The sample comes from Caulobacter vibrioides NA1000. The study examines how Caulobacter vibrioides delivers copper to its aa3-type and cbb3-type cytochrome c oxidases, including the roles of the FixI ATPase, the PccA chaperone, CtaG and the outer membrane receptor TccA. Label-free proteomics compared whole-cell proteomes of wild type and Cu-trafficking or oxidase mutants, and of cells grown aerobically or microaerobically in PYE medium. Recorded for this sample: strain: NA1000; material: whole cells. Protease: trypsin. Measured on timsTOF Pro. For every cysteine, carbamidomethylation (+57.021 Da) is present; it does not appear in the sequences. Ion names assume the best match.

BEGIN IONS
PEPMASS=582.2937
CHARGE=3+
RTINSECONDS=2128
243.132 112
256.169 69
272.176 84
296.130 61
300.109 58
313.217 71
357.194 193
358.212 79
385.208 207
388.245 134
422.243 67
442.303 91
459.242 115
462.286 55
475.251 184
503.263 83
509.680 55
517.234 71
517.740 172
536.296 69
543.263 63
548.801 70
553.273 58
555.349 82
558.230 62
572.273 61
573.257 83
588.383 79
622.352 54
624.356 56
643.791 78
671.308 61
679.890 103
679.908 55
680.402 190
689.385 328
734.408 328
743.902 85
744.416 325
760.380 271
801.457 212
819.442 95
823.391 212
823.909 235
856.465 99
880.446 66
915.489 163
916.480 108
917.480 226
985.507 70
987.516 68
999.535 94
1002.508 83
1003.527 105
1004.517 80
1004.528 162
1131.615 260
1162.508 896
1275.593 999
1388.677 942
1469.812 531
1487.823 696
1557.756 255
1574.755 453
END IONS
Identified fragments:
388.245: y3+
503.263: y4+
760.380: y7+
517.234: y10++
1162.508: y11+
1275.593: y12+
1388.677: y13+
1574.755: y14+
823.391: y15++
357.194: b3+
985.507: b9+
243.132: y4-H2O++
1557.756: y14-NH3+
Peptide call: VAWLIEASDGAEDGRR (high)
PTMs: none | Molecular formula: C74H117N23O26 | Precursor mass error: +3.0 ppm | Cleavages seen: 9 of 15 | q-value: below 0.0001 | Organism: Caulobacter vibrioides | Precursor neutral mass: 1743.859 Da
Probable second peptide in the scan: AALEIIKSPETLDNVK, charge 3, m/z 581.00; its peaks: b4+ 385.208, y4+ 475.251, y6+ 689.385, y9+ 1002.508